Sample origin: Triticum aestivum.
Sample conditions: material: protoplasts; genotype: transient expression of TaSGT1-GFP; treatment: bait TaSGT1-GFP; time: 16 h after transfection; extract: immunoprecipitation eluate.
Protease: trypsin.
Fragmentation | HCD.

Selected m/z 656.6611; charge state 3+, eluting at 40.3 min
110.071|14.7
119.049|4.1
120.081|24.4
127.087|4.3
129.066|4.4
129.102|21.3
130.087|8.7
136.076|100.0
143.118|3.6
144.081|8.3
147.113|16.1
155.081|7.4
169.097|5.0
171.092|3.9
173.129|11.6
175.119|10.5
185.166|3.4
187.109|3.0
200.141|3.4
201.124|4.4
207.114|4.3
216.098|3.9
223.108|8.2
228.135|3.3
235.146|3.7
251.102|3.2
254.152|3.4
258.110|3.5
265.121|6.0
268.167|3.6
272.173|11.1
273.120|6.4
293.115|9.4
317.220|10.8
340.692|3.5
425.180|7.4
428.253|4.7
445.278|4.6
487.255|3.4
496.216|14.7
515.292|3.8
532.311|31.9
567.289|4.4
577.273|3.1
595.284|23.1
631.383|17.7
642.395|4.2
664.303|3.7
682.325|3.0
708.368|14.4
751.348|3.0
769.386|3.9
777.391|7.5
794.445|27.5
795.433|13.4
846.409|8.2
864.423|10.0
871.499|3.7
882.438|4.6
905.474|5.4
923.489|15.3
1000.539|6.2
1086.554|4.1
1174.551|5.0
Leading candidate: GTHEAVLSSYEYVSQGLK (firm, 99%)
PTMs: none | Formula: C87H134N22O30 | Monoisotopic mass: 1966.9636 Da | Mass error: -1.1 ppm | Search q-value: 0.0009 | Measured neutral mass: 1966.961 Da
Peak annotations:
110.071|14.7 <immonium H>
119.049|4.1 <?>
120.081|24.4 <?>
127.087|4.3 <?>
129.066|4.4 <?>
129.102|21.3 <y1-H2O>
130.087|8.7 <y1-NH3>
136.076|100.0 <immonium Y>
143.118|3.6 <?>
144.081|8.3 <?>
147.113|16.1 <y1>
155.081|7.4 <?>
169.097|5.0 <internal-VS-H2O>
171.092|3.9 <?>
173.129|11.6 <internal-LS-CO>
175.119|10.5 <?>
185.166|3.4 <?>
187.109|3.0 <internal-VS>
200.141|3.4 <?>
201.124|4.4 <internal-LS>
207.114|4.3 <?>
216.098|3.9 <internal-SQ>
223.108|8.2 <internal-SY-CO>
228.135|3.3 <?>
235.146|3.7 <?>
251.102|3.2 <internal-SY>
254.152|3.4 <?>
258.110|3.5 <?>
265.121|6.0 <internal-YE-CO>
268.167|3.6 <?>
272.173|11.1 <?>
273.120|6.4 <internal-SQG>
293.115|9.4 <internal-YE>
317.220|10.8 <y3>
340.692|3.5 <?>
425.180|7.4 <b4>
428.253|4.7 <y4-NH3>
445.278|4.6 <y4>
487.255|3.4 <?>
496.216|14.7 <b5>
515.292|3.8 <y5-NH3>
532.311|31.9 <y5>
567.289|4.4 <a6>
577.273|3.1 <b6-H2O>
595.284|23.1 <b6>
631.383|17.7 <y6>
642.395|4.2 <?>
664.303|3.7 <?>
682.325|3.0 <?>
708.368|14.4 <b7>
751.348|3.0 <?>
769.386|3.9 <?>
777.391|7.5 <b8-H2O>
794.445|27.5 <y7>
795.433|13.4 <?>
846.409|8.2 <?>
864.423|10.0 <b9-H2O>
871.499|3.7 <?>
882.438|4.6 <b9>
905.474|5.4 <y8-H2O>
923.489|15.3 <y8>
1000.539|6.2 <?>
1086.554|4.1 <y9>
1174.551|5.0 <b11>